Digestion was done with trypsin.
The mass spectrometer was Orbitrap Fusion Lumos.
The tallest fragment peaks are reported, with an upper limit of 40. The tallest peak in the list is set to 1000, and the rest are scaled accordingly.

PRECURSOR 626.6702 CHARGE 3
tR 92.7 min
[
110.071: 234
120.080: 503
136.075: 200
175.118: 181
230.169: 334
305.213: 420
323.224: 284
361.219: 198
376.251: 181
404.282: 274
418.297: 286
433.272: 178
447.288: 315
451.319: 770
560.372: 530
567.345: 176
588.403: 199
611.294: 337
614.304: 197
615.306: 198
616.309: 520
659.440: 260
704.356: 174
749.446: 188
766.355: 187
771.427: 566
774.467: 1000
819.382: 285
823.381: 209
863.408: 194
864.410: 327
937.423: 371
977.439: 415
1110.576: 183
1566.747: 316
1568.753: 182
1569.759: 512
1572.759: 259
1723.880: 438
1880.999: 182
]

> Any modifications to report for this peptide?
The answer is yes: a TMTpro tag on the N-terminus.

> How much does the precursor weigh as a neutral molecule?
1876.989 Da; that is (m/z − 1.00728) times 3.

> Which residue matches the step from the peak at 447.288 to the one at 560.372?
Spacing 113.084 -> leucine or isoleucine (L/I), residue mass 113.084.

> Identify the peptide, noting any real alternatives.
[+304.2071]-AALVDLEPGTMDSVR
Conf.: 0.99

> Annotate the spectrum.
175.118: y1
361.219: y3
376.251: b1
447.288: b2
560.372: b3
659.440: b4
774.467: b5
305.213: tag ion

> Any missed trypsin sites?
No, none.

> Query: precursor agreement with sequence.
Compared with the calculated m/z (626.6702), the error amounts to -0.1 ppm.